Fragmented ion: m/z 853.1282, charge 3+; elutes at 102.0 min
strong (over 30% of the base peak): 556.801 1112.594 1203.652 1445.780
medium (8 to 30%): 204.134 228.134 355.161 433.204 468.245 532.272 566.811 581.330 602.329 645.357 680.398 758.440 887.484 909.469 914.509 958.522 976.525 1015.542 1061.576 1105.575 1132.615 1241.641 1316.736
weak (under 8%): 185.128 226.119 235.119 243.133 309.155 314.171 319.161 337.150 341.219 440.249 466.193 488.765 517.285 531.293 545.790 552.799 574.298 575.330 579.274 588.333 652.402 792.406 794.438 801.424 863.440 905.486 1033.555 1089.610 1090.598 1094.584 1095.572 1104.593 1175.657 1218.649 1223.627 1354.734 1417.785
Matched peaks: 204.13 [y(2)], 319.16 [y(3)], 433.20 [y(4)], 532.27 [y(5)], 645.36 [y(6)], 758.44 [y(7)], 887.48 [y(8)], 958.52 [y(9)], 1015.54 [y(10)], 1112.59 [y(11)], 556.80 [y(11)²⁺], 1241.64 [y(12)], 228.13 [b(2)], 341.22 [b(3)], 575.33 [b(5)], 801.42 [b(7)], 914.51 [b(8)], 1061.58 [b(9)], 531.29 [b(9)²⁺], 1132.62 [b(10)], 566.81 [b(10)²⁺], 1203.65 [b(11)], 602.33 [b(11)²⁺], 1316.74 [b(12)], 1445.78 [b(13)], 1094.58 [y(11)-H2O], 1095.57 [y(11)-NH3], 1223.63 [y(12)-H2O], 1175.66 [a(11)], 1417.79 [a(13)], 185.13 [AL internal], 226.12 [PGA internal], 235.12 [PH internal], 243.13 [EI internal], 314.17 [ALE internal], 355.16 [EPGA internal], 468.25 [PGAEL internal], 574.30 [PHPEI internal], 581.33 [PGAELL internal]
Call: VQLPHPEIFAALEPGAELLVNDGK
Probability: 0.99
Calculated monoisotopic mass: 2556.3588 Da; Error: +1.6 ppm; Bonds covered: 19 of 23; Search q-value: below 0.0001; Source protein: Pyruvate kinase (Pden_2276, A1B4C4); Neutral mass: 2556.363 Da; Order not shown by the fragments: V1-Q2, P4-H5, P6-E7, G23-K24

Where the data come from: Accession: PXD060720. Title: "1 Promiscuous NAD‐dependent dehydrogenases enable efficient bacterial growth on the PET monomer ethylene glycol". Organism: Paracoccus denitrificans SD1. Sample details: material: cells. Proteins were proteolysed with trypsin. MS2 spectra: HCD, acquired on Orbitrap Exploris 480.